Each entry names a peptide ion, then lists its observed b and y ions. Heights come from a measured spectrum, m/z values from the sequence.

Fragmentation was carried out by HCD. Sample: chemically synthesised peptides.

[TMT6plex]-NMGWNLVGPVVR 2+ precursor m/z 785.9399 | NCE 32
175.119 91 y1
274.187 10 y2
344.213 87 b1
470.309 17 y4
475.254 52 b2
527.330 62 y5
532.275 31 b3
626.398 28 y6
718.354 23 b4
739.482 22 y7
832.397 68 b5
853.525 33 y8
945.481 74 b6
1039.605 23 y9
1044.550 100 b7
1096.626 69 y10
1101.571 42 b8
1227.667 53 y11
1297.693 17 b10
1396.761 32 b11

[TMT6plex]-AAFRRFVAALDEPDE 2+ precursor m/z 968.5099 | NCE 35
263.087 3 y2
301.207 3 b1
360.140 11 y3
372.244 2 b2
539.330 1 b7++
574.848 2 b8++
610.367 4 b9++
666.909 7 b10++
675.414 9 b4
724.422 100 b11++
788.943 14 b12++
818.410 1 y14++
837.470 1 b13++
894.983 28 b14++

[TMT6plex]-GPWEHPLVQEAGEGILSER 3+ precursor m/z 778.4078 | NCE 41
175.119 35 y1
287.192 38 b1
304.162 4 y2
384.244 10 b2
391.194 6 y3
418.716 30 b5++
467.243 5 b6++
504.278 5 y4
523.785 2 b7++
570.324 44 b3
573.319 2 b8++
617.362 2 y5
674.383 12 y6
699.366 100 b4
803.426 2 y7
836.425 15 b5
860.447 5 y8
931.484 7 y9
933.478 2 b6
1060.527 3 y10
1188.585 2 y11
1287.654 2 y12
1497.791 1 y14

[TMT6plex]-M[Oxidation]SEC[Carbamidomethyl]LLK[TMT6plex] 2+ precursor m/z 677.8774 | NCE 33
376.276 100 y1
377.206 40 b1
489.360 40 y2
602.444 20 y3
762.474 40 y4
891.517 20 y5
978.549 40 y6

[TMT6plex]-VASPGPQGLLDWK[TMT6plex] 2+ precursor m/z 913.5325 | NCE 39
329.239 74 b1
376.276 41 y1
400.276 76 b2
487.308 74 b3
562.355 100 y2
584.361 1 b4
593.345 5 y8++
641.382 11 b5
670.382 9 y10++
677.382 19 y3
713.898 1 y11++
790.466 13 y4
866.493 5 b7
903.550 4 y5
923.515 5 b8
960.572 11 y6
1036.599 5 b9
1088.630 1 y7
1149.683 3 b10
1185.683 7 y8
1242.704 4 y9
1264.710 9 b11
1339.757 11 y10
1426.789 2 y11
1497.826 1 y12

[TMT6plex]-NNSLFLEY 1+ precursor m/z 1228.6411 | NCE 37
344.213 26 b1
458.256 37 b2
545.288 100 b3
658.372 78 b4
805.441 58 b5
918.525 18 b6
1047.567 8 b7

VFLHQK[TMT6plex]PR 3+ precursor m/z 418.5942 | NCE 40
175.119 100 y1
247.144 16 b2
272.172 34 y2
315.218 12 y3++
379.248 36 y4++
447.777 74 y5++
504.319 50 y6++
577.853 12 y7++
629.430 8 y3
757.488 17 y4
894.547 6 y5

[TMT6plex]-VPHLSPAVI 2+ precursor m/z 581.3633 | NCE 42
132.102 4 y1
231.170 16 y2
302.207 2 y3
329.239 100 b1
338.721 24 b4++
382.237 85 b5++
399.260 5 y4
426.291 25 b2
430.763 39 b6++
466.282 8 b7++
563.350 89 b3
676.434 20 b4
763.466 14 b5

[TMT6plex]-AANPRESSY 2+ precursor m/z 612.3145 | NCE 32
182.081 22 y1
269.113 25 y2
301.207 27 b1
356.145 6 y3
370.224 42 b5++
372.244 25 b2
434.746 22 b6++
478.262 15 b7++
486.287 100 b3
521.778 36 b8++
738.342 34 y6
852.385 18 y7
923.422 53 y8
1042.548 4 b8

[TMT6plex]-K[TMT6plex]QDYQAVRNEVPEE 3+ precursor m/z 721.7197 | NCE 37
148.060 9 y1
277.103 8 y2
294.218 8 b1++
358.247 8 b2++
374.156 59 y3
415.760 100 b3++
473.224 2 y4
497.292 8 b4++
561.321 24 b5++
587.428 5 b1
596.840 27 b6++
646.374 16 b7++
715.487 1 b2
724.425 6 b8++
781.446 7 b9++
830.514 13 b3
845.967 54 b10++
895.502 13 b11++
971.479 3 y8
993.577 1 b4
1008.549 2 b13++
1042.516 5 y9
1121.635 1 b5
1170.575 2 y10
1192.673 2 b6
1333.638 8 y11

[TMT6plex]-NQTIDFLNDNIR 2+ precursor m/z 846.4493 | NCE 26
175.119 35 y1
288.203 8 y2
344.213 34 b1
402.246 81 y3
472.272 27 b2
517.273 7 y4
573.319 28 b3
631.316 7 y5
686.403 23 b4
744.400 8 y6
801.430 100 b5

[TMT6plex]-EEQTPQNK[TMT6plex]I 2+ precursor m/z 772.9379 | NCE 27
359.213 32 b1
488.255 44 b2
489.360 13 y2
603.403 17 y3
616.314 35 b3
707.391 87 b8++
717.362 89 b4
828.514 100 y5
929.562 20 y6
942.473 8 b6
1056.516 10 b7
1057.620 24 y7
1186.663 11 y8

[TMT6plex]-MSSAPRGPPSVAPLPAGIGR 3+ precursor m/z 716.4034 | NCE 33
175.119 60 y1
232.140 9 y2
285.672 17 y6++
345.224 8 y3
361.211 28 b1
390.740 6 y8++
402.246 8 y4
426.259 4 y9++
430.237 74 b6++
448.243 9 b2
458.747 40 b7++
473.283 5 y5
507.274 10 b8++
535.275 14 b3
555.800 5 b9++
570.336 46 y6
599.316 28 b10++
606.312 45 b4
616.362 24 y13++
648.850 36 b11++
683.420 9 y7
684.369 100 b12++
732.895 16 b13++
771.449 22 y16++
780.473 80 y8
789.437 81 b14++
806.968 8 y17++
850.484 12 y18++
851.510 40 y9
859.466 5 b6
873.482 16 b16++
894.000 47 y19++
901.993 34 b17++
950.578 11 y10
958.535 9 b18++
987.046 21 b19++
1134.663 17 y12
1231.716 12 y13
1288.737 17 y14